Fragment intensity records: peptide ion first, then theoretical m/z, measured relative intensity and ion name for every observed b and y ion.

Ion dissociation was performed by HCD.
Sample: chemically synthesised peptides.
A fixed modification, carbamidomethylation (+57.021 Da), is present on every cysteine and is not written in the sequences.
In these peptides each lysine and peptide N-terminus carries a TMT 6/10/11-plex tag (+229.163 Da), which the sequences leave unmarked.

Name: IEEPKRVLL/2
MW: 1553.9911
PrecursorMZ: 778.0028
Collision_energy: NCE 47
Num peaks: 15
245.186 6 y2+
343.254 73 b1+
344.254 11 y3+
472.297 100 b2+
477.837 8 y6++
500.355 20 y4+
528.329 7 b5++
601.339 78 b3+
606.379 10 b6++
606.879 10 y8++
712.456 4 b8++
954.666 46 y6+
1055.650 10 b5+
1083.709 17 y7+
1212.751 12 y8+

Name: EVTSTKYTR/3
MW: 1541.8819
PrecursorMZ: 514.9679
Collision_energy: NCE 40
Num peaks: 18
175.119 81 y1+
276.167 5 y2+
359.213 48 b1+
398.748 5 y4++
439.230 10 y3+
449.271 5 y5++
458.281 38 b2+
492.787 10 y6++
543.311 19 y7++
552.837 100 b6++
559.329 19 b3+
592.845 48 y8++
634.369 33 b7++
646.361 14 b4+
684.892 43 b8++
747.409 5 b5+
984.568 5 y6+
1085.615 10 y7+

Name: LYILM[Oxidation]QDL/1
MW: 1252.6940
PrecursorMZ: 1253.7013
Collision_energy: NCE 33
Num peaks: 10
343.254 44 b1+
375.187 3 y3+
506.318 95 b2+
522.223 3 y4+
619.402 100 b3+
635.307 2 y5+
732.486 74 b4+
879.521 9 b5+
1007.580 4 b6+
1122.607 6 b7+

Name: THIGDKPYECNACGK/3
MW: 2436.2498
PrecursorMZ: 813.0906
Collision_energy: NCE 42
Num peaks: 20
331.218 75 b1+
376.276 50 y1+
433.297 43 y2+
468.277 100 b2+
555.837 13 b6++
581.361 32 b3+
593.328 50 y3+
638.382 10 b4+
664.365 25 y4+
685.895 11 b8++
750.417 7 b9++
753.409 79 b5+
778.408 20 y5+
842.931 17 y10++
887.453 9 b11++
928.955 10 y12++
938.439 22 y6+
985.497 6 y13++
1067.481 6 y7+
1327.597 23 y9+

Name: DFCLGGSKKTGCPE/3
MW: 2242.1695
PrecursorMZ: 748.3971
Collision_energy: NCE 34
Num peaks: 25
148.060 5 y1+
245.113 81 y2+
345.197 100 b1+
405.144 9 y3+
492.266 20 b2+
639.368 5 y7++
652.296 29 b3+
662.360 6 b8++
682.884 5 y8++
711.395 6 y9++
739.906 15 y10++
765.380 12 b4+
796.448 7 y11++
822.402 9 b5+
840.989 6 b9++
876.463 15 y12++
879.423 5 b6+
891.513 2 b10++
920.024 3 b11++
920.471 8 y6+
949.997 14 y13++
966.455 6 b7+
1000.039 4 b12++
1277.729 2 y7+
1478.804 3 y10+

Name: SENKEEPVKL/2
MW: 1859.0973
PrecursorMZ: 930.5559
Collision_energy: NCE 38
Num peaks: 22
317.202 7 b1+
446.245 18 b2+
489.360 53 y2+
523.798 6 b5++
560.288 12 b3+
588.319 19 b6++
588.428 6 y3+
636.845 10 b7++
650.916 10 y7++
685.481 100 y4+
686.380 8 b8++
707.937 24 y8++
772.458 13 y9++
814.524 25 y5+
865.009 60 b9++
917.546 25 b4+
943.566 18 y6+
1046.588 53 b5+
1175.631 77 b6+
1272.684 8 b7+
1371.752 24 b8+
1543.910 6 y9+

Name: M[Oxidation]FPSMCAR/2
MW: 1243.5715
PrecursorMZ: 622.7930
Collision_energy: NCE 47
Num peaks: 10
175.119 100 y1+
246.156 25 y2+
377.206 18 b1+
406.187 10 y3+
524.274 11 b2+
537.227 18 y4+
624.259 11 y5+
708.359 5 b4+
721.312 32 y6+
868.380 20 y7+

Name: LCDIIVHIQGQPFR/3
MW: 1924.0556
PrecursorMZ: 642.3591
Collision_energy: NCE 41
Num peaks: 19
175.119 12 y1+
343.254 7 b1+
419.240 11 y3+
491.764 6 y8++
503.285 7 b2+
540.807 6 b7++
547.299 2 y4+
597.349 2 b8++
604.320 18 y5+
618.312 100 b3+
689.889 2 b10++
731.396 71 b4+
732.379 51 y6+
844.480 58 b5+
845.463 51 y7+
943.548 31 b6+
982.522 24 y8+
1081.590 10 y9+
1194.674 3 y10+

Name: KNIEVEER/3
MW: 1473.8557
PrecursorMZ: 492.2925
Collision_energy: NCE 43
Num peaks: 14
175.119 92 y1+
294.218 7 b1++
304.162 69 y2+
351.239 21 b2++
407.781 18 b3++
433.204 4 y3+
472.302 100 b4++
521.837 27 b5++
532.273 18 y4+
586.358 30 b6++
650.879 14 b7++
661.315 7 y5+
774.399 5 y6+
888.442 8 y7+

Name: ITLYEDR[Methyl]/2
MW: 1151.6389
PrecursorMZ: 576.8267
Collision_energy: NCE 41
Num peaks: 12
189.135 100 y1+
304.162 40 y2+
343.254 24 b1+
433.204 3 y3+
444.302 27 b2+
557.386 25 b3+
596.267 4 y4+
709.352 4 y5+
720.449 11 b4+
810.399 12 y6+
849.492 5 b5+
964.519 6 b6+